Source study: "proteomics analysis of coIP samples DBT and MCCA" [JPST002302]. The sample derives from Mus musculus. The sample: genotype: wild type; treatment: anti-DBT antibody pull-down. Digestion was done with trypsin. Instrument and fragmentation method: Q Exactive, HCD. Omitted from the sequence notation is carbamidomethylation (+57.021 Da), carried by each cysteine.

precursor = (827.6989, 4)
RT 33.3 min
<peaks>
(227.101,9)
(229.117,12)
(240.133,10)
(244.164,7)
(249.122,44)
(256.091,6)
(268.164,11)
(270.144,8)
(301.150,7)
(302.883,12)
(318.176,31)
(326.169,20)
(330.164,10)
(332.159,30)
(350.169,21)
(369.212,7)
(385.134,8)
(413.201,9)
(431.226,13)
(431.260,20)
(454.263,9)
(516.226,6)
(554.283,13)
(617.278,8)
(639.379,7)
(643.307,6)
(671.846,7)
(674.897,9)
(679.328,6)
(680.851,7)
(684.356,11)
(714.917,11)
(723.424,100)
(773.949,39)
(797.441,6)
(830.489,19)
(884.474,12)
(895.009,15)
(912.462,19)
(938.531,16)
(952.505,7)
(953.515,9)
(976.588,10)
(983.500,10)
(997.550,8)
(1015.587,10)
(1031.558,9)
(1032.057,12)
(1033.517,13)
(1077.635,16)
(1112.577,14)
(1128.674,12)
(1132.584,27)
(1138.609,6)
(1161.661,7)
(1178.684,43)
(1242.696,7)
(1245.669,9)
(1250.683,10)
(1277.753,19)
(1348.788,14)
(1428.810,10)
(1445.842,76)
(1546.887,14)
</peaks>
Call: TFTVTEKPEVIDASELTPAVTTYK(+43.01)LVINGK
Match confidence: speculative, 35%
Annotated peaks:
| m/z | ion |
|---|---|
| 318.18 | y3 |
| 431.26 | y4 |
| 1032.06 | y19^2 |
| 249.12 | b2 |
| 350.17 | b3 |
| 679.33 | b6 |
| 1033.52 | b9 |
| 1132.58 | b10 |
| 1245.67 | b11 |
| 680.85 | b12^2 |
| 301.15 | y3-NH3 |
| 1161.66 | y10-H2O |
| 1428.81 | y13-H2O |
| 714.92 | y13-H2O^2 |
| 332.16 | b3-H2O |
| 431.23 | b4-H2O |
| 671.85 | b12-H2O^2 |
| 268.16 | int PAV |
| 270.14 | int TPA |
| 326.17 | int PEV |
| 330.16 | int VTE |
| 369.21 | int TPAV |
| 454.26 | int KPEV |
| 554.28 | int PEVID |